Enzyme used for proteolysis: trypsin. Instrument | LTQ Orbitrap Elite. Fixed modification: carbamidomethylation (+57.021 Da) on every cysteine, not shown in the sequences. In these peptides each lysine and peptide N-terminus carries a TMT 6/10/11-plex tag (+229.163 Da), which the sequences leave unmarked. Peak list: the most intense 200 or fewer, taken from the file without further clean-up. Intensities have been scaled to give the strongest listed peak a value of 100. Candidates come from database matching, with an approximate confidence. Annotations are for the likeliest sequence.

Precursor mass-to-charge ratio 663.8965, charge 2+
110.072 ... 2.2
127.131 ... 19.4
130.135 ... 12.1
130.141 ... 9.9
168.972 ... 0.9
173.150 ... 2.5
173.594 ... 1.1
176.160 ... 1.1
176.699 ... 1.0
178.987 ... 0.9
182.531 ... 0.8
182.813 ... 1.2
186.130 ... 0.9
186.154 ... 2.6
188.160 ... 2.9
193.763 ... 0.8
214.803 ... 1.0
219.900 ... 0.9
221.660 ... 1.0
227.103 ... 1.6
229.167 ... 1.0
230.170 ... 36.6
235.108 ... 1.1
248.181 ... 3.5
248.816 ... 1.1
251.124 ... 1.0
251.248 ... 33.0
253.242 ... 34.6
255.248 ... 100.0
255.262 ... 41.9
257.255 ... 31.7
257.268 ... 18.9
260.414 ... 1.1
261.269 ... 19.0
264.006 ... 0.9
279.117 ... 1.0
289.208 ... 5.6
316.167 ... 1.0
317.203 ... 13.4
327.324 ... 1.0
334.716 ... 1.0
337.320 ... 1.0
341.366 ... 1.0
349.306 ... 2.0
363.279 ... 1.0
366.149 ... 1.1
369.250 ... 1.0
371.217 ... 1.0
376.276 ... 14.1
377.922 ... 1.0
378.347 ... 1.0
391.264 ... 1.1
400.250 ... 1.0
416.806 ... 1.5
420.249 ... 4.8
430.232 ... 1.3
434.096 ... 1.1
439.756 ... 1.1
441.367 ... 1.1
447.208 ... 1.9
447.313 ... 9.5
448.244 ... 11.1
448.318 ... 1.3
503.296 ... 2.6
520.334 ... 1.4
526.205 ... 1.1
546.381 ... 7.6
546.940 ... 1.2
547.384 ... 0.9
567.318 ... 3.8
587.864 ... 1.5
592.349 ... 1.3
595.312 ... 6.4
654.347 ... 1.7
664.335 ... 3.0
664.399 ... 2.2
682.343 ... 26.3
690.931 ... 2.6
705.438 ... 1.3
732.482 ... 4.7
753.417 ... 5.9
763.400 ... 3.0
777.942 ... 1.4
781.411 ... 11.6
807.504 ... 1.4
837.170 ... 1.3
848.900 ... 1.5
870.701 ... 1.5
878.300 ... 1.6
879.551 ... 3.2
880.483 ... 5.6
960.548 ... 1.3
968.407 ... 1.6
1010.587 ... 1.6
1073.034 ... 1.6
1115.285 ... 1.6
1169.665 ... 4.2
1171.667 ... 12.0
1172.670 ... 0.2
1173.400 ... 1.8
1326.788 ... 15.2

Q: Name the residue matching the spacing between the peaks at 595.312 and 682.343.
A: Observed difference: 87.031. Matching residue: serine (S). Residue mass: 87.032.

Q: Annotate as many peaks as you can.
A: y1 = 376.276, y2 = 447.313, y3 = 546.381, y5 = 732.482, y6 = 879.551, y7 = 1010.587, b1 = 317.203, b2 = 448.244, b3 = 595.312, b4 = 682.343, b5 = 781.411, b6 = 880.483, b2-H2O = 430.232, b5-H2O = 763.400, a1 = 289.208, a2 = 420.249, a3 = 567.318, a4 = 654.347, a5 = 753.417, precursor = 1326.788, internal-MFS = 366.149, whole tag = 230.170, reporter = 127.131, reporter = 130.135, reporter = 130.141, y2 M+1 = 448.318, y3 M+1 = 547.384

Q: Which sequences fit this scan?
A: SMFSVVAK - 0.99